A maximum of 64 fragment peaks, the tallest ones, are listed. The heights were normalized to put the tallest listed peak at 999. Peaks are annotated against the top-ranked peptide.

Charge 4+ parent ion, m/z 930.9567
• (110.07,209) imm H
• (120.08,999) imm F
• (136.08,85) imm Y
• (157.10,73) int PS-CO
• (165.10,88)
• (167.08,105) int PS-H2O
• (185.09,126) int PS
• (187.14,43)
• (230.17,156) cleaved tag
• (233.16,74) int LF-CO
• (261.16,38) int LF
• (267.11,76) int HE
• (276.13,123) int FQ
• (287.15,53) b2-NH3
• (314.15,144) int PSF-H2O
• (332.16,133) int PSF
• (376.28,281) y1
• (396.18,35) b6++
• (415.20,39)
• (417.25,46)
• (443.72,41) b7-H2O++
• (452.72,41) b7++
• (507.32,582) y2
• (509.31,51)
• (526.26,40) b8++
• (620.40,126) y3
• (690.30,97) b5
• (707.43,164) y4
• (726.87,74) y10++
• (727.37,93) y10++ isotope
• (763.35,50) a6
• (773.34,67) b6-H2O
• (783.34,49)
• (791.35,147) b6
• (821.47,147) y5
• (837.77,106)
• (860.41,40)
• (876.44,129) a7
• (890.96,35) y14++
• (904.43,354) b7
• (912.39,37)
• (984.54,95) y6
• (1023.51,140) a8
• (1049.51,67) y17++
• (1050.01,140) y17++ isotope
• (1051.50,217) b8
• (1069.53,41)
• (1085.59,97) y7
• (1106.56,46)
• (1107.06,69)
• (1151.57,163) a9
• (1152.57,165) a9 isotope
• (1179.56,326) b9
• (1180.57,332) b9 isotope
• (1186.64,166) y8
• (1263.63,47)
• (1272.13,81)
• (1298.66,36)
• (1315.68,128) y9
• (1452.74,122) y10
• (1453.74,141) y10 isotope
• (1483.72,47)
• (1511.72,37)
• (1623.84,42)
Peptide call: FRC(cam)PETLFQPSFIGMESAGIHETTYNSIMK(tmt)
Reliability: 0.99
Other candidates: none in contention
Mods: carbamidomethylation on C3 and a TMT 6/10/11-plex tag on K30
Formula: C163[13C]4H255N40[15N]O49S3
Calculated mass: 3719.7989 Da
Precursor error: -0.3 ppm
Share of listed intensity explained: 88%
Bonds covered: 17 of 29
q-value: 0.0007
Order not fixed by the main ion series: F1-E5, P10-I13, G14-E16, S17-I20

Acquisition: Biological source: Mus musculus. Proteins were proteolysed with trypsin. For these measurements the instrument was Orbitrap Exploris 240 and fragmentation was done by HCD.